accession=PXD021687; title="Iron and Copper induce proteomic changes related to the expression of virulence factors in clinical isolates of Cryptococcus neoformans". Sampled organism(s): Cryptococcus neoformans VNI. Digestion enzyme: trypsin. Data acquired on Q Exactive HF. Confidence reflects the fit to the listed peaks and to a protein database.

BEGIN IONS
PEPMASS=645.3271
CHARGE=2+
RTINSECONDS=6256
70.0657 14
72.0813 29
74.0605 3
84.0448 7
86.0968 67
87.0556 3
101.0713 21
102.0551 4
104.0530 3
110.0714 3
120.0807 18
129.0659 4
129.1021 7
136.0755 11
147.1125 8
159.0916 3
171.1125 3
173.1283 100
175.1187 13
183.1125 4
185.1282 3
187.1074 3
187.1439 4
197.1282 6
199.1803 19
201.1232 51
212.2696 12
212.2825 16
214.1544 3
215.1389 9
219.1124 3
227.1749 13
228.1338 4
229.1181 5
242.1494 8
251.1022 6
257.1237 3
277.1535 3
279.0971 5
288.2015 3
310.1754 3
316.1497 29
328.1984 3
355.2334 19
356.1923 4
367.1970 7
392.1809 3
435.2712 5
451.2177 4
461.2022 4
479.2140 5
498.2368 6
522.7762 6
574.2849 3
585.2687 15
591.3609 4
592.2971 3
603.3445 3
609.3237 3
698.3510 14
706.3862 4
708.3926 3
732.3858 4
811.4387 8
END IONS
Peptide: SLDYLLSMGYK (almost certain)
Modified residues: none
Formula: C59H92N12O18S
Monoisotopic mass: 1288.6373 Da
Mass error: +1.8 ppm
Intensity explained: 61%
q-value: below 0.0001
Organism: Cryptococcus neoformans
Precursor neutral mass: 1288.640 Da
Peak annotations: {"y1 +K": 147.11, "y2 +Y": 310.18, "y3 +G": 367.20, "y4 +M": 498.24, "y5 +S": 585.27, "y6 +L": 698.35, "y7 +L": 811.44, "b2 +SL": 201.12, "b3 +D": 316.15, "b4 +Y": 479.21, "b5 +L": 592.30, "y1-H2O": 129.10, "b2-H2O": 183.11, "b4-H2O": 461.20, "b5-H2O": 574.28, "a2": 173.13, "a4": 451.22, "LL-CO internal": 199.18, "LL internal": 227.17, "LD internal": 229.12, "DY-CO internal": 251.10, "YL internal": 277.15, "DY internal": 279.10, "LDY internal": 392.18, "immonium L/I": 86.10, "immonium M": 104.05, "immonium Y": 136.08}